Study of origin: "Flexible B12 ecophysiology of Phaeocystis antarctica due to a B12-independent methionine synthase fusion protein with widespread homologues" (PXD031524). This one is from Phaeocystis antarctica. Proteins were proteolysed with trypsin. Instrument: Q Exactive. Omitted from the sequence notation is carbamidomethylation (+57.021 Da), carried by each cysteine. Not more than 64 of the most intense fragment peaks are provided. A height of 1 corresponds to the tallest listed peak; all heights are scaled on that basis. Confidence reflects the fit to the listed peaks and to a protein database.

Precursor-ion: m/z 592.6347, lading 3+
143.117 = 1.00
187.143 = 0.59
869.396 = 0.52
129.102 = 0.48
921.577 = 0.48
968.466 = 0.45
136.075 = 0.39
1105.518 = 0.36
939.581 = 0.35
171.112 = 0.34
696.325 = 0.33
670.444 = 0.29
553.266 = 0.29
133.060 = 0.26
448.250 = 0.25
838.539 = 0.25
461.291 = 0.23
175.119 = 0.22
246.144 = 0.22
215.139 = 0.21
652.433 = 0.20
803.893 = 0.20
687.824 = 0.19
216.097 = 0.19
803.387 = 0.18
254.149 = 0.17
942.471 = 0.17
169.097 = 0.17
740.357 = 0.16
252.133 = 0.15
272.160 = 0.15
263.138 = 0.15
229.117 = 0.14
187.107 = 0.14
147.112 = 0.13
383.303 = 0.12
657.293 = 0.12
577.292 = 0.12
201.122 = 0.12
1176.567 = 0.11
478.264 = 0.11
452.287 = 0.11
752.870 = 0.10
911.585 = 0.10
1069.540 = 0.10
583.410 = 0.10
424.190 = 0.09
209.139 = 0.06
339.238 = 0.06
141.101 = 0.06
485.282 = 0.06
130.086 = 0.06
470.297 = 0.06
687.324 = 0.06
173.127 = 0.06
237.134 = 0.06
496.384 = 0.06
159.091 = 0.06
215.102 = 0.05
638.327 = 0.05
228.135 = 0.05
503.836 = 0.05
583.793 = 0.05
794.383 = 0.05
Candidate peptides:
1) GITINTAHVEYETATR 99%
Mods: none | Calculated mass: 1774.8850 Da | Error: -1.5 ppm | Share of listed intensity explained: 57% | Bond coverage: 11 of 15 | Taxon: Phaeocystis antarctica | Observed mass: 1774.882 Da
Annotation:
143.117  a2
187.143  int. IT-CO
869.396  y7
968.466  y8
136.075  immonium Y
1105.518  y9
171.112  b2
696.325  y12++
553.266  y9++
448.250  y4
175.119  y1
215.139  int. IT
803.893  y14++ isotope
216.097  int. NT
803.387  y14++
254.149  b3-H2O
740.357  y6
272.160  b3
229.117  int. VE
577.292  y5
201.122  int. VE-CO
1176.567  y10
752.870  y13++
424.190  int. NTAH
209.139  int. HV-CO
687.324  y12-H2O++
237.134  int. HV
228.135  int. IN
794.383  y14-H2O++